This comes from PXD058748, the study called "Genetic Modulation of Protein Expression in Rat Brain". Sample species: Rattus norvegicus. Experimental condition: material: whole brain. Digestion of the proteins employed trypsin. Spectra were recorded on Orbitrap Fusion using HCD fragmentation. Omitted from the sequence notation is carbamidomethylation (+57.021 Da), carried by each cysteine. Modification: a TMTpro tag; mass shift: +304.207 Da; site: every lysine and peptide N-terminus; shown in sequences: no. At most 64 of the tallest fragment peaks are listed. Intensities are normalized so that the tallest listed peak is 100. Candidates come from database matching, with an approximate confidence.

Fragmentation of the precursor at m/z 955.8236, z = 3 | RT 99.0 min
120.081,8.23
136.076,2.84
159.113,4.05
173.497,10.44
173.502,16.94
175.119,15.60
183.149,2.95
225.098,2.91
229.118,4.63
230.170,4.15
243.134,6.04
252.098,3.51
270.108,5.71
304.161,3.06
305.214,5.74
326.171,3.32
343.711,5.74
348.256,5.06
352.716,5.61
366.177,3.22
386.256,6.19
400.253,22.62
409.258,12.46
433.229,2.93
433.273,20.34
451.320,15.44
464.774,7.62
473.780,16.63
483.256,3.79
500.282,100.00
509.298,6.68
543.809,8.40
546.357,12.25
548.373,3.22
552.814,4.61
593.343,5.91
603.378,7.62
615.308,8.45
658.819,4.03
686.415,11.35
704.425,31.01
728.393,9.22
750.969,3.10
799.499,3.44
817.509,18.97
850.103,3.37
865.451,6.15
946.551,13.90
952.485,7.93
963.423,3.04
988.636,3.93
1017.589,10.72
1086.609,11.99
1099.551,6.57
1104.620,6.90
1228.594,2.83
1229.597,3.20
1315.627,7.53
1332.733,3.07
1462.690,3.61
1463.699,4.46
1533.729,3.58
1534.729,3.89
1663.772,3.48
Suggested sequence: QIGTIEASVEAFSEFSHLDPVER
Certainty: firm, 99%
Runners-up: n/a
Modifications: only the fixed ones; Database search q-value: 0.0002; Source protein: AT hook containing transcription factor 1 (Ahctf1, A0A0G2K160); Position in protein: 1457-1479; Precursor neutral mass: 2864.449 Da; Order taken from the database: V9-E10, P20-V21
Marked peaks: 175.119: y1, 304.161: y2, 500.282: y4, 615.308: y5, 728.393: y6, 865.451: y7, 433.229: y7 2+, 952.485: y8, 1099.551: y9, 1228.594: y10, 1315.627: y11, 1462.690: y12, 1533.729: y13, 433.273: b1, 546.357: b2, 603.378: b3, 704.425: b4, 817.509: b5, 946.551: b6, 1017.589: b7, 1104.620: b8, 1332.733: b10, 483.256: y4-NH3, 686.415: b4-H2O, 799.499: b5-H2O, 1086.609: b8-H2O, 225.098: int. SH, 229.118: int. VE, 243.134: int. IE, 326.171: int. LDP, 366.177: int. HLD, 120.081: imm. F, 305.214: intact tag, 1229.597: y10 13C, 1463.699: y12 13C, 1534.729: y13 13C